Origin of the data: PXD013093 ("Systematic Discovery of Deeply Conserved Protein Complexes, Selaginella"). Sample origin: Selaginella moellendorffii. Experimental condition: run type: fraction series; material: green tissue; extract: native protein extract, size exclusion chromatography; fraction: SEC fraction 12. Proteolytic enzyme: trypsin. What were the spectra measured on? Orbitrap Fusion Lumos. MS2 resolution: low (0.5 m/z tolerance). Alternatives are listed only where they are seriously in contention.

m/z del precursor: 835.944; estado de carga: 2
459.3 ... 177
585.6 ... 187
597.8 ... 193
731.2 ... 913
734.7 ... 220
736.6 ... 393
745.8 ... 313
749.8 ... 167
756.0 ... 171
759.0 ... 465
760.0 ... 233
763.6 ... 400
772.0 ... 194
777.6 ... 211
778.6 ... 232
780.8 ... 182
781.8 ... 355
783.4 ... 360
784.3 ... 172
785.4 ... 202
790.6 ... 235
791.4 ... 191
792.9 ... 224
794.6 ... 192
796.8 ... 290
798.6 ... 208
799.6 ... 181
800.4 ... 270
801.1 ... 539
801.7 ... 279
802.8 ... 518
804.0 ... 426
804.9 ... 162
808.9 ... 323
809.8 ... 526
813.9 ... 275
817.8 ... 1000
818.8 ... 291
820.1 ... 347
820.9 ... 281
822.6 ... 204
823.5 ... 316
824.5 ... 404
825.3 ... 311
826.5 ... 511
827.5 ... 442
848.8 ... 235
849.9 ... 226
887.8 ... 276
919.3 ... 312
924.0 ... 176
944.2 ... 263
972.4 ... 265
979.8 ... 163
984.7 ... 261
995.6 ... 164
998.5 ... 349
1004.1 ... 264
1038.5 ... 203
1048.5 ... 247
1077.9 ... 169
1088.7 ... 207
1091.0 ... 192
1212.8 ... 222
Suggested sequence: VGFENEFYLLKPSK
Match confidence: 0.60
Observed mass: 1669.873 Da
Peak assignments: 459.3 y_4, 823.5 b_7, 995.6 y_8